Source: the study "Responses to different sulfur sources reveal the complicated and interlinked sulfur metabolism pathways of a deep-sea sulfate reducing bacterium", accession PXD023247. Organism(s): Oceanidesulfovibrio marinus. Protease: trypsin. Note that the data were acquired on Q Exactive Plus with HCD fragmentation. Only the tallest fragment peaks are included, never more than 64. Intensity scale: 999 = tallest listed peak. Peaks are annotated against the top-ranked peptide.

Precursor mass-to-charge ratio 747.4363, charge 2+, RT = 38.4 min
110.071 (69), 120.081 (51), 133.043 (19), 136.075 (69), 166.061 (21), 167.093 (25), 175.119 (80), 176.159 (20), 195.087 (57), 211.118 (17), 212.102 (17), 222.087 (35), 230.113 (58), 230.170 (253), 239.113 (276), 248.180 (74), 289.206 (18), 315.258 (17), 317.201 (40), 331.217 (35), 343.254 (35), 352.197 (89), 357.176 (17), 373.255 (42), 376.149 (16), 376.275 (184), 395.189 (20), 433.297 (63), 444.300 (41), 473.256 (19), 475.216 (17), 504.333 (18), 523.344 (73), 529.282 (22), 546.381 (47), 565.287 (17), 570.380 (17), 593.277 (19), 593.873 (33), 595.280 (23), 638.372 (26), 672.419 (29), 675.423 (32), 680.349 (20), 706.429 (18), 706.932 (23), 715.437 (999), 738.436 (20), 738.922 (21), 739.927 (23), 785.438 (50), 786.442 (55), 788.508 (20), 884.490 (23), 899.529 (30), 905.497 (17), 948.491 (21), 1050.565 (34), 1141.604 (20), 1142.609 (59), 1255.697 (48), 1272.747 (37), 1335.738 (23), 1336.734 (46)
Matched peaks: y1 376.275, y2 433.297, y3 546.381, y4 675.423, y5 788.508, b1 317.201, b3 593.277, b6 948.491, b3-CH4SO 529.282, b6-CH4SO 884.490, a1 289.206, a3 565.287, prec-CH4SO²⁺ 715.437, prec-H2O²⁺ 738.436, prec-NH3²⁺ 738.922, intact tag 230.170
Proposed sequence: (+229.16)-SM(+15.99)ELLEIGK(+229.16)
Match probability: 90%
Modified residues: a TMT 6/10/11-plex tag on the N-terminus, oxidation on M2 and a TMT 6/10/11-plex tag on K9
Intensity explained: 48%
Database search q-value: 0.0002
Protein match: ATP synthase subunit alpha (atpA, A0A6P1ZCJ8)
Protein's organism: Oceanidesulfovibrio marinus
Neutral mass: 1492.858 Da
Residues the ladder does not order: M2-E3